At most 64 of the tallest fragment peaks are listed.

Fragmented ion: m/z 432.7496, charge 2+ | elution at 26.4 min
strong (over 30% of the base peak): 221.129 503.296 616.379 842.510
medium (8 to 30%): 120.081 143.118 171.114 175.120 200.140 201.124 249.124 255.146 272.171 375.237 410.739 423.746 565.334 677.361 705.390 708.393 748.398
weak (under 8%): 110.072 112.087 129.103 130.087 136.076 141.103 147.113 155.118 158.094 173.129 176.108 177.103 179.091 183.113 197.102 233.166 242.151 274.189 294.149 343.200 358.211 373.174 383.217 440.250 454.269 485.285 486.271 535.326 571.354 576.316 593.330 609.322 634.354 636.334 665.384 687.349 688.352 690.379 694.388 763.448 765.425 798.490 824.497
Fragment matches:
y1 +R: 175.120
y2 +V: 274.189
y3 +T: 375.237
y4 +Q: 503.296
y5 +I: 616.379
y6 +F: 763.448
b2 +TF: 249.124
b6: 690.379
y1-NH3: 158.094
y3-NH3: 358.211
y4-H2O: 485.285
y4-NH3: 486.271
a2: 221.129
parent-H2O++: 423.746
int(TV-CO): 173.129
int(TV-H2O): 183.113
int(TV): 201.124
int(IQ): 242.151
int(IQT): 343.200
imm(R-NH3): 112.087
imm(F): 120.081
Hits: {"TFIQTVR": "confident"}
Modifications: none; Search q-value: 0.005; Protein's organism: Drosophila melanogaster; Order taken from the database: none

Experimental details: Species sampled: Drosophila melanogaster. Experimental condition: strain: Schneider 2 (S2) cells; material: cultured cells; medium: Sf-900II serum-free medium. Cleaved with trypsin.